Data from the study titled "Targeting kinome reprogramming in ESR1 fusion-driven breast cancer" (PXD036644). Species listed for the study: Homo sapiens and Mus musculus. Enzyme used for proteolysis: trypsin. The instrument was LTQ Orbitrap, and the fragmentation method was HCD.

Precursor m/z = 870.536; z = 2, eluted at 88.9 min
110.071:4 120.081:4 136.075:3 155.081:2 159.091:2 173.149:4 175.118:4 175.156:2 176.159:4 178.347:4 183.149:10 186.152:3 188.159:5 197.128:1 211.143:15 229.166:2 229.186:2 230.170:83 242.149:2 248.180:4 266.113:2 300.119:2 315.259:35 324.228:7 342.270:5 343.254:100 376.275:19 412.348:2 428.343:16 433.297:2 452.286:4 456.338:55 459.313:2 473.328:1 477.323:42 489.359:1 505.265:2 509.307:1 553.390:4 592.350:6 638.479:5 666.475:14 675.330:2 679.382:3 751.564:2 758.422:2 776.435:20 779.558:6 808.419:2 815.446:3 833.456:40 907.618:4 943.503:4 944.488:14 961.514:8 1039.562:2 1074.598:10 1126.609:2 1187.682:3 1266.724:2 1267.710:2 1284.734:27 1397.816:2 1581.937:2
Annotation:
- 376.275: y1 +K[+229.1629]
- 477.323: y2 +T
- 592.350: y3 +D
- 679.382: y4 +S
- 776.435: y5 +P
- 833.456: y6 +G
- 961.514: y7 +Q
- 1074.598: y8 +L
- 1187.682: y9 +L
- 1284.734: y10 +P
- 1397.816: y11 +I
- 343.254: b1 +[+229.1629]-L
- 456.338: b2 +I
- 553.390: b3 +P
- 666.475: b4 +L
- 779.558: b5 +L
- 907.618: b6 +Q
- 459.313: y2-H2O
- 758.422: y5-H2O
- 815.446: y6-H2O
- 943.503: y7-H2O
- 944.488: y7-NH3
- 1266.724: y10-H2O
- 1267.710: y10-NH3
- 315.259: a1
- 428.343: a2
- 638.479: a4
- 751.564: a5
- 155.081: int. GP
- 183.149: int. IP-CO
- 211.143: int. IP
- 242.149: int. LQ
- 300.119: int. PSD
- 324.228: int. IPL
- 452.286: int. PLLQ
- 509.307: int. PLLQG
- 230.170: tag ion
Proposed peptides:
- [+229.1629]-LIPLLQGPSDTK[+229.1629] 99%
Calculated mass: 1739.0599 Da; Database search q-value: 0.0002